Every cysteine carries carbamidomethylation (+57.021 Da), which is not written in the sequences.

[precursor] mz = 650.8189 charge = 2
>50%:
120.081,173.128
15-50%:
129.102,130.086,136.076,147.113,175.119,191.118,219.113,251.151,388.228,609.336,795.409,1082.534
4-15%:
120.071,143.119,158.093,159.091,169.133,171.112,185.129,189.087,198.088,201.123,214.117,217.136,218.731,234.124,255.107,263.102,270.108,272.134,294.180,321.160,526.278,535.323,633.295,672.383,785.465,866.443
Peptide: FASEAWGTLYR (99%)
Modifications: none
Molecular formula: C61H85N15O17
Explained intensity: 47%
Bonds covered: 5 of 10
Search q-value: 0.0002
Protein: Peptidoglycan O-acyl transferase (pacB, B4EY37)
Residues: 256-266
Assigned peaks:
m/z 175.119: y1
m/z 609.336: y5
m/z 795.409: y6
m/z 866.443: y7
m/z 1082.534: y9
m/z 219.113: b2
m/z 158.093: y1-NH3
m/z 321.160: y2-NH3
m/z 191.118: a2
m/z 120.081: imm(F)
m/z 136.076: imm(Y)
m/z 159.091: imm(W)

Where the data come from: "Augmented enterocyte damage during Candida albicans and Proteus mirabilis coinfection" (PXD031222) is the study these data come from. Species listed for the study: Candida albicans and Proteus mirabilis HI4320. Sample conditions: strain: HI4320; medium: KBM cell culture medium; treatment: none (unconditioned medium); time: 5 h. Proteolysis was carried out with trypsin. Data acquired on Q Exactive HF.